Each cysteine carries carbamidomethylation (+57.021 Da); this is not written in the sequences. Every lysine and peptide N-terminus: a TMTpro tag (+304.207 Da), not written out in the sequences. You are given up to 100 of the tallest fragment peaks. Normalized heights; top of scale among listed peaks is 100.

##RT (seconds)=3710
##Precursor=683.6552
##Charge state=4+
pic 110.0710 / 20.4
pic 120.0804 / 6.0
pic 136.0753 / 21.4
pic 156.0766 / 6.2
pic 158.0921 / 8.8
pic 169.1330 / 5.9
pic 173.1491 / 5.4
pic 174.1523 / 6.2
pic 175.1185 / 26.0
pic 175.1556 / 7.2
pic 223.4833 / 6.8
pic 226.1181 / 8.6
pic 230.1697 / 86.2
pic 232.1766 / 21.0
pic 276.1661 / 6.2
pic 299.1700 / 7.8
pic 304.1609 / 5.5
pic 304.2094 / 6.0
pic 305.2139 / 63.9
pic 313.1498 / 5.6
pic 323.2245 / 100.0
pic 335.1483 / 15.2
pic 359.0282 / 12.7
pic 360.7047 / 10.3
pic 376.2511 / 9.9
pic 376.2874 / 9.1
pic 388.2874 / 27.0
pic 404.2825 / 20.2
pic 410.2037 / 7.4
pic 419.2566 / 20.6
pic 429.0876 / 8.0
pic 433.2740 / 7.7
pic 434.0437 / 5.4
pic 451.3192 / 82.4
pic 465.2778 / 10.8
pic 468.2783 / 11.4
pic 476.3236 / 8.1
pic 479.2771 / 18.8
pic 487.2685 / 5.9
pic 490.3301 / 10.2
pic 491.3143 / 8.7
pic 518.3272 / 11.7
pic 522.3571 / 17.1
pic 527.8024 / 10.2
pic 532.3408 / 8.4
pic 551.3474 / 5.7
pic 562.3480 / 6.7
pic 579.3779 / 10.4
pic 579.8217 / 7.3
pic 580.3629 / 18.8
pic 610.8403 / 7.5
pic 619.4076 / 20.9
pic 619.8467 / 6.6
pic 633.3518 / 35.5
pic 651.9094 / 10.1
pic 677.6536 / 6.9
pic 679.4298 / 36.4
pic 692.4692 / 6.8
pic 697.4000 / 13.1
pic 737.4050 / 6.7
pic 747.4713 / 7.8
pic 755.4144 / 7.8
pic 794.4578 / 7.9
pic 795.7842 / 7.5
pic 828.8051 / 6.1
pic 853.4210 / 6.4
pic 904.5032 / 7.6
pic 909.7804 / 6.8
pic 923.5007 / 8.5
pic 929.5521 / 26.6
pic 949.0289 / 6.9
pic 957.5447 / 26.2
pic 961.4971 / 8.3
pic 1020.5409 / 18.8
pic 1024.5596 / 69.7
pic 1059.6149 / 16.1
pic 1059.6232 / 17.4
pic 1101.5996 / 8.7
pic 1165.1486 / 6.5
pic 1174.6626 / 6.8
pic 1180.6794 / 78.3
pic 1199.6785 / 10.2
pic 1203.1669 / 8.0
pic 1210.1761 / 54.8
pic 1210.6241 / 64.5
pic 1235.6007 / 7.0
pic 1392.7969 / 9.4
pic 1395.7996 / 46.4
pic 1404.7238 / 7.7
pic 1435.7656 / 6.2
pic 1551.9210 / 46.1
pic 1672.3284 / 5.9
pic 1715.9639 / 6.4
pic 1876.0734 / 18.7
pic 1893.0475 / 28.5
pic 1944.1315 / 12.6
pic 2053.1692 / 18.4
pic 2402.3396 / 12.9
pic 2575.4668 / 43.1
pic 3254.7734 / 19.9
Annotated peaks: 305.2139 -> tag ion | 419.2566 -> b1 | 451.3192 -> y1 | 490.3301 -> a2 | 518.3272 -> b2 | 562.3480 -> y2-H2O | 580.3629 -> y2 | 633.3518 -> b3 | 679.4298 -> y3 | 794.4578 -> y4 | 923.5007 -> y5 | 1180.6794 -> b5 | 1551.9210 -> y8 | 2053.1692 -> b10
Best hit: NVDKDPVKEDVEK
Match probability: 99%
Not ruled out: none
Modified residues: only the fixed ones | Formula: C96[13C]28H207N21[15N]8O37 | Monoisotopic mass: 2730.5910 Da | Error: +0.3 ppm | Organism: Mus musculus | Precursor neutral mass: 2730.592 Da

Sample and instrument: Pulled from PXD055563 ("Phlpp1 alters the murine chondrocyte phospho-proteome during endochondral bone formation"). The analysed material came from Mus musculus. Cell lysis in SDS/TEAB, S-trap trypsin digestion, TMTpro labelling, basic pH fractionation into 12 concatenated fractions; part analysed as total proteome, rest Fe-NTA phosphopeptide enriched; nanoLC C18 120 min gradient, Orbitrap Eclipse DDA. Recorded for this sample: material: chondrocytes; extract: total protein (unenriched); fraction: 02. The sample was digested using trypsin.